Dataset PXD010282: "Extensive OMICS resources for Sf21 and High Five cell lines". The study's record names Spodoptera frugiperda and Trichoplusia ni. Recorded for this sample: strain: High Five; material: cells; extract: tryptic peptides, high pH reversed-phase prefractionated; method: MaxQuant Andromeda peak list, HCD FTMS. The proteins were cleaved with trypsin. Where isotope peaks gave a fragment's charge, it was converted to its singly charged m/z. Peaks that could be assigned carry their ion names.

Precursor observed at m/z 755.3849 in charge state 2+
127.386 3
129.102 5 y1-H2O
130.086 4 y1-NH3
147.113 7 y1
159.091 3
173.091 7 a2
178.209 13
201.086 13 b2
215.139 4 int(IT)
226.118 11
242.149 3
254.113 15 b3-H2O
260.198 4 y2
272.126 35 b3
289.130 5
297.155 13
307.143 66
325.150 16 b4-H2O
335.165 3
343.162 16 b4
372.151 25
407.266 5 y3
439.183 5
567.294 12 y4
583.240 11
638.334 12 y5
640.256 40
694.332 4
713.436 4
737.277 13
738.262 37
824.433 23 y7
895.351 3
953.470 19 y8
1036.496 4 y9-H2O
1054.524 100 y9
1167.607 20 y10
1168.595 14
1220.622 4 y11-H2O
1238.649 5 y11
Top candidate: EAAAITESVAC(+57.02)FIK (secure)
Mods: carbamidomethylation on C11
Molecular formula: C66H108N16O22S
Intensity explained: 54%
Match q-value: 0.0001
Protein's organism: Trichoplusia ni
Observed mass: 1508.755 Da
Residues the ladder does not order: E1-A2, S8-V9